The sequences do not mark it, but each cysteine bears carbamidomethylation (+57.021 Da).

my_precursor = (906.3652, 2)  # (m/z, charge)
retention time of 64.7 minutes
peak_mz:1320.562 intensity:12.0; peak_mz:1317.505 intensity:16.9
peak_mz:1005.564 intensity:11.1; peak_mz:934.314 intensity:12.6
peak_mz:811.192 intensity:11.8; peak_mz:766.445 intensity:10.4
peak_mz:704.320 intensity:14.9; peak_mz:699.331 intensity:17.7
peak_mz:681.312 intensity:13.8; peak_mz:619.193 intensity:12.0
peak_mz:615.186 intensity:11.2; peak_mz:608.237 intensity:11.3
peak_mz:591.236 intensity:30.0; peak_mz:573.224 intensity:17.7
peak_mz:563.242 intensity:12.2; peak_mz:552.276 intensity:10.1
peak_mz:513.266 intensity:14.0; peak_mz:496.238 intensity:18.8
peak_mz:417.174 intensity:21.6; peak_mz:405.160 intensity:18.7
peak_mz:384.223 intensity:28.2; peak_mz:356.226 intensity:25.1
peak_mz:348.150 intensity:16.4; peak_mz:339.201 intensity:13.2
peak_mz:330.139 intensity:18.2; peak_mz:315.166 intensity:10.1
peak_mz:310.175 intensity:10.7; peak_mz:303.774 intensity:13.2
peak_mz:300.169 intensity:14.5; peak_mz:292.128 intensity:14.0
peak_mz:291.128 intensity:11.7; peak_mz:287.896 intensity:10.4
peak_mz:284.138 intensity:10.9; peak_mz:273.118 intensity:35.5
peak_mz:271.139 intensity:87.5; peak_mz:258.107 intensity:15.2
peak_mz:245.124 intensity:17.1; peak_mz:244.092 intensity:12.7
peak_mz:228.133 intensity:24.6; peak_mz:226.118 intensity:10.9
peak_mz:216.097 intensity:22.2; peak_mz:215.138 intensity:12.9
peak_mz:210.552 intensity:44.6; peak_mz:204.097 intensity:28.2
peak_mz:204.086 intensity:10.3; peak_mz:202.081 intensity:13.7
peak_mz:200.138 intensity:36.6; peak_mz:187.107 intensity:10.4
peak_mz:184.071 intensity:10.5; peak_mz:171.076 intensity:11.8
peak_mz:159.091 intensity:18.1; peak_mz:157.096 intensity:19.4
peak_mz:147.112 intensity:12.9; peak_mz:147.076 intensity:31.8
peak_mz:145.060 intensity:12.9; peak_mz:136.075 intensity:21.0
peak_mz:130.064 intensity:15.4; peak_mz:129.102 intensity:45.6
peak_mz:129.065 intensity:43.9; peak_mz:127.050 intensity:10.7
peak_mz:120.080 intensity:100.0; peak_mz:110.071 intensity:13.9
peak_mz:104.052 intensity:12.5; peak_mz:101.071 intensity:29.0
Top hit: GVNIEGEDDSWDFGSGAG
Confidence in the match: 99%
PTMs: none
Elemental formula: C76H106N20O32
Calculated monoisotopic mass: 1810.7282 Da
Residues whose order the peaks leave open: G1-V2, G6-E7, D8-F13, A17-G18
Peak labels: 120.080 [imm. F], 127.050 [int GS-H2O], 129.065 [y2-H2O], 129.102 [a2], 145.060 [int GS], 147.076 [y2], 157.096 [b2], 159.091 [imm. W], 184.071 [int GSG-H2O], 200.138 [int NI-CO], 202.081 [int GSG], 204.097 [y3], 216.097 [int SGA], 228.133 [int NI], 271.139 [b3], 273.118 [y4-H2O], 291.128 [y4], 292.128 [int FGS], 330.139 [y5-H2O], 348.150 [y5], 356.226 [a4], 384.223 [b4], 496.238 [b5-NH3], 513.266 [b5], 552.276 [b6-H2O], 681.312 [b7-H2O], 699.331 [b7]

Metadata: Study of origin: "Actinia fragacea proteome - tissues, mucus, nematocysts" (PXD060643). Sample organism: Actinia fragacea. Experimental condition: extract: SDT buffer protein extract, trypsin digest. Proteolysis was carried out with trypsin. The instrument in this experiment was Q Exactive HF; ions were fragmented by HCD.